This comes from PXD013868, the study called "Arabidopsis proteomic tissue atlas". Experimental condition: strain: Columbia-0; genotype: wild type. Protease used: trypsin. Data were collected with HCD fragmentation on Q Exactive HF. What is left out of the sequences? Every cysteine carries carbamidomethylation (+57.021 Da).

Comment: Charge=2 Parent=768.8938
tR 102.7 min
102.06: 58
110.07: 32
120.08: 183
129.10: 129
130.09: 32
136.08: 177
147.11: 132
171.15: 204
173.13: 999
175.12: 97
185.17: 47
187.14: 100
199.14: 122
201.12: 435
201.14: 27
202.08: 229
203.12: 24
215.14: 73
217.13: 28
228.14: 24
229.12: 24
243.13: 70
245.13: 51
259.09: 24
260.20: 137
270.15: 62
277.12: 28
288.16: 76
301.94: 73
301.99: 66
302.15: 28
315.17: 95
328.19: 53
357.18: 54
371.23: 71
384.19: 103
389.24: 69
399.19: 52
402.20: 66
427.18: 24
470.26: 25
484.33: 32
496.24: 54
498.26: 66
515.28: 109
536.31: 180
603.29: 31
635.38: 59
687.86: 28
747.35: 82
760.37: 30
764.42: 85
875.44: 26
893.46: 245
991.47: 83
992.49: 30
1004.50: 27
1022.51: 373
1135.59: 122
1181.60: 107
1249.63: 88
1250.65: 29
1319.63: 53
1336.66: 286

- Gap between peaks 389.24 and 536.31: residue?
  That is a gap of 147.07, so it matches phenylalanine (F) (residue mass 147.07).

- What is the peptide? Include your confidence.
  1. SISNLEEEVFELK (99%)

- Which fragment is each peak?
  173.13  a2+
201.12  b2+
1022.51  y8+
1336.66  y11+
893.46  y7+
202.08  int. SN
120.08  imm F
536.31  y4+
260.20  y2+
147.11  y1+
129.10  y1-H2O+
1135.59  y9+
515.28  b5+
384.19  b4-H2O+
315.17  int. ISN
1249.63  y10+
764.42  y6+
288.16  b3+
215.14  int. LE-CO
371.23  y3-H2O+
243.13  int. LE
389.24  y3+
402.20  b4+
498.26  b5-NH3+
270.15  b3-H2O+
635.38  y5+
102.06  imm E
357.18  int. NLE
1319.63  y11-NH3+
130.09  y1-NH3+
277.12  int. FE
1004.50  y8-H2O+
875.44  y7-H2O+
259.09  int. EE
229.12  int. EV
228.14  int. NL

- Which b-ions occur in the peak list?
  b2, b3, b4 and b5.

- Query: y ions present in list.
  y1, y2, y3, y4, y5, y6, y7, y8, y9, y10 and y11.